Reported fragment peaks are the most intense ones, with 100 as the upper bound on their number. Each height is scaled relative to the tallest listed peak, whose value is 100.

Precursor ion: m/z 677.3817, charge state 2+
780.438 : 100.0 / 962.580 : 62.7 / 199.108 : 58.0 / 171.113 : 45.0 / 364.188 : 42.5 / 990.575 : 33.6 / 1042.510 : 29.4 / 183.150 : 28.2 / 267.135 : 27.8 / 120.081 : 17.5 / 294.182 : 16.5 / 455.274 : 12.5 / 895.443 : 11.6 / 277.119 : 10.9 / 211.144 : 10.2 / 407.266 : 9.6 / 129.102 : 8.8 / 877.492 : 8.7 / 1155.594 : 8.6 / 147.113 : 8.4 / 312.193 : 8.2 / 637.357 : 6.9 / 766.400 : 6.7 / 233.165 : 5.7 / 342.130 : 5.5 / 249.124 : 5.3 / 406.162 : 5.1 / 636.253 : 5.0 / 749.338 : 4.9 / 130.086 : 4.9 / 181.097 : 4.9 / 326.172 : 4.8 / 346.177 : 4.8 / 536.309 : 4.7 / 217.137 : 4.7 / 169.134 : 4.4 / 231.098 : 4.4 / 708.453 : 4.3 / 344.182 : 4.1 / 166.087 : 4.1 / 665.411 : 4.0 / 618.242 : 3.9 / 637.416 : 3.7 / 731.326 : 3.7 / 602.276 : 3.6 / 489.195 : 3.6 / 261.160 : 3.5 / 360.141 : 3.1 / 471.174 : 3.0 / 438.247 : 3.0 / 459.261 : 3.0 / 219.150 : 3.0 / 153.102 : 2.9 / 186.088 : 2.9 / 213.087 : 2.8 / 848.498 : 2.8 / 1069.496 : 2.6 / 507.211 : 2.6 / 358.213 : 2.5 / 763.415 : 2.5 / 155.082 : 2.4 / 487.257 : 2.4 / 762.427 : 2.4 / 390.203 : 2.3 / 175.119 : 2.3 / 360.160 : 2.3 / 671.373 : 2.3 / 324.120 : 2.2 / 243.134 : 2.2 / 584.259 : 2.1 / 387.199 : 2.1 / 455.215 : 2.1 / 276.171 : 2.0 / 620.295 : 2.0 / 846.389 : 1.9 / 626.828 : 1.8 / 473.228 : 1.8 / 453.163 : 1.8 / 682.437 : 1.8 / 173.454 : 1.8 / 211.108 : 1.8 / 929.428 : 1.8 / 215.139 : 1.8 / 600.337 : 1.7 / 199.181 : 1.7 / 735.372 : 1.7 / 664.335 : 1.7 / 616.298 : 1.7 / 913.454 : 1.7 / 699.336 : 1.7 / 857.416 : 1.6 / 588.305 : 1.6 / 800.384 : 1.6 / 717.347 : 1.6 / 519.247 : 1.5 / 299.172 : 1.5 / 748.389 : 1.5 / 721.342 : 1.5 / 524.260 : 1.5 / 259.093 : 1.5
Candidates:
1. ANLRPIDPIPTF [firm]
PTMs: none
Precursor error: +2.7 ppm
Bonds covered: 9 of 11
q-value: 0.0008
Organism: Fusobacterium nucleatum
Neutral mass: 1352.749 Da
Residues whose order the peaks leave open: A1-N2, P5-I6
Peaks accounted for:
780.438  b7
962.580  a9
364.188  y3
990.575  b9
267.135  y2
120.081  immonium F
455.274  b4
877.492  b8
249.124  y2-H2O
326.172  int(PID)
346.177  y3-H2O
166.087  y1
665.411  b6
637.416  a6
438.247  b4-NH3
459.261  y4-H2O
186.088  b2
763.415  b7-NH3
762.427  b7-H2O
299.172  b3
Probable second peptide in the scan: TPIFEETELFK, 2+, precursor 677.35. Ions: y1 147.113, b2 199.108, y2 294.182, b3 312.193, y3 407.266, y4 536.309, b5 588.305, y5 637.357, b6 717.347, y6 766.400, y7 895.443, y8 1042.510, y9 1155.594

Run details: Sample species: Fusobacterium nucleatum subsp. nucleatum ATCC 23726. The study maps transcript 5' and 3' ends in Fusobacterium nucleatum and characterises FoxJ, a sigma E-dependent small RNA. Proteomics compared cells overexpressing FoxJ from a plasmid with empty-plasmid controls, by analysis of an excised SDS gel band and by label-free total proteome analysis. Sample conditions: strain: ATCC 23726; material: cells; genome: NZ_CP028109.1. Digestion of the proteins employed trypsin. Acquisition details: instrument Orbitrap Fusion, fragmentation HCD.